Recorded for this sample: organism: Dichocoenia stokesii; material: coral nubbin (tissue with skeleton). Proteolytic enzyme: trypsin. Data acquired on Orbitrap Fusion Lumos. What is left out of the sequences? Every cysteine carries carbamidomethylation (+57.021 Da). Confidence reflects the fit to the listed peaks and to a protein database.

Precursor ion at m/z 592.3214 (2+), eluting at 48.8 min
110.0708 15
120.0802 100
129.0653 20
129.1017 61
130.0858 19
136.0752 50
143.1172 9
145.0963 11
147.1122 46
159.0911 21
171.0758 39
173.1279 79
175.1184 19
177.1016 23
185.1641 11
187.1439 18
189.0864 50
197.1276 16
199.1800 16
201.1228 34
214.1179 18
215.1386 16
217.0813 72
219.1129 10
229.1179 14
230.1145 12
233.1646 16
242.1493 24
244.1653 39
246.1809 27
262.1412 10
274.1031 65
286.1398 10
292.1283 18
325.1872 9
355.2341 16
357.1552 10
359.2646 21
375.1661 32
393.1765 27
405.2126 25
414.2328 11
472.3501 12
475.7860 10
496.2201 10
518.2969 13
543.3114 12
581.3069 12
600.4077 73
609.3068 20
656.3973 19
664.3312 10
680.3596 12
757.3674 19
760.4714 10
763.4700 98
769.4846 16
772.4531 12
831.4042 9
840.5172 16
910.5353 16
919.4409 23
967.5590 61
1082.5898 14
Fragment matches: F immonium at 120.0802 | internal GA at 129.0653 | y1-H2O at 129.1017 | y1-NH3 at 130.0858 | Y immonium at 136.0752 | y1 at 147.1122 | a2 at 189.0864 | b2 at 217.0813 | internal GAL at 242.1493 | y2 at 246.1809 | b3 at 274.1031 | internal YGA at 292.1283 | internal GALI at 355.2341 | y3 at 359.2646 | internal YGAL at 405.2126 | y4 at 472.3501 | y6 at 600.4077 | y7 at 763.4700 | y8 at 910.5353 | y9 at 967.5590 | y10 at 1082.5898
Interpretation: TDGFYGALIVK (99%)
Mods: none | Formula: C56H86N12O16 | Monoisotopic mass: 1182.6285 Da | Mass error: -0.2 ppm | Matched intensity: 54% | Backbone bonds with an ion: 9 of 10 | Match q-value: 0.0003 | Order not fixed by the main ion series: G6-A7